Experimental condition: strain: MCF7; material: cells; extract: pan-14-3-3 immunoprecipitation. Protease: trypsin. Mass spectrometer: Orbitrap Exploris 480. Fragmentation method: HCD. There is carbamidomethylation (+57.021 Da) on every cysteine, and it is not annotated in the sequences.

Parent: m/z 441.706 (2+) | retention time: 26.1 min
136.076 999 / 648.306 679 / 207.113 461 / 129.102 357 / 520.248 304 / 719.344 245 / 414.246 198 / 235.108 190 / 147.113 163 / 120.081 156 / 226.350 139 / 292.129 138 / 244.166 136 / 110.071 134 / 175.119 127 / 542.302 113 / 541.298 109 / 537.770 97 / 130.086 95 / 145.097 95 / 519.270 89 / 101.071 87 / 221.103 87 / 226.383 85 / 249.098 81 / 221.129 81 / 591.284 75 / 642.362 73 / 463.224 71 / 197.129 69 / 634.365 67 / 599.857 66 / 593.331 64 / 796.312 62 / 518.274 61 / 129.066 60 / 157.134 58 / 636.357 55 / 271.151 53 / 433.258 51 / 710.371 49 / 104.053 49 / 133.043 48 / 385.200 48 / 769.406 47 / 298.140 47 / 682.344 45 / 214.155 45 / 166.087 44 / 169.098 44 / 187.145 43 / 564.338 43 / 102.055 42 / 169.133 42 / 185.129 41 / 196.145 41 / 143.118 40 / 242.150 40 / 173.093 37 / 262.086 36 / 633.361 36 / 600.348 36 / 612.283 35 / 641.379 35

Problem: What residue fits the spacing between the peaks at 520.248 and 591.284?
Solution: Subtraction gives 71.036, which matches the residue mass of alanine (A) (71.037).

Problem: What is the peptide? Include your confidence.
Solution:
* YAGAGGSGSR, 99%

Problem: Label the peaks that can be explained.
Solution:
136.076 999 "imm Y" / 648.306 679 "y8" / 207.113 461 "a2" / 129.102 357 "unassigned" / 520.248 304 "y6" / 719.344 245 "y9" / 414.246 198 "unassigned" / 235.108 190 "b2" / 147.113 163 "unassigned" / 120.081 156 "unassigned" / 226.350 139 "unassigned" / 292.129 138 "b3" / 244.166 136 "unassigned" / 110.071 134 "unassigned" / 175.119 127 "y1" / 542.302 113 "unassigned" / 541.298 109 "unassigned" / 537.770 97 "unassigned" / 130.086 95 "unassigned" / 145.097 95 "unassigned" / 519.270 89 "unassigned" / 101.071 87 "internal-AG-CO" / 221.103 87 "unassigned" / 226.383 85 "unassigned" / 249.098 81 "unassigned" / 221.129 81 "unassigned" / 591.284 75 "y7" / 642.362 73 "unassigned" / 463.224 71 "y5" / 197.129 69 "unassigned" / 634.365 67 "unassigned" / 599.857 66 "unassigned" / 593.331 64 "unassigned" / 796.312 62 "unassigned" / 518.274 61 "unassigned" / 129.066 60 "internal-AG" / 157.134 58 "unassigned" / 636.357 55 "unassigned" / 271.151 53 "unassigned" / 433.258 51 "unassigned" / 710.371 49 "unassigned" / 104.053 49 "unassigned" / 133.043 48 "unassigned" / 385.200 48 "unassigned" / 769.406 47 "unassigned" / 298.140 47 "unassigned" / 682.344 45 "unassigned" / 214.155 45 "unassigned" / 166.087 44 "unassigned" / 169.098 44 "unassigned" / 187.145 43 "unassigned" / 564.338 43 "unassigned" / 102.055 42 "unassigned" / 169.133 42 "unassigned" / 185.129 41 "unassigned" / 196.145 41 "unassigned" / 143.118 40 "unassigned" / 242.150 40 "unassigned" / 173.093 37 "unassigned" / 262.086 36 "unassigned" / 633.361 36 "unassigned" / 600.348 36 "unassigned" / 612.283 35 "unassigned" / 641.379 35 "unassigned"

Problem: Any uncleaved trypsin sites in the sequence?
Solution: It has none.

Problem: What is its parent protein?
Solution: Keratin, type I cytoskeletal 18 (KRT18, P05783), residues 36 to 45.

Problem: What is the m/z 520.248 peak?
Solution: The ion observed at m/z 520.248 is y6. It represents the last 6 residues (GGSGSR), charge 1+.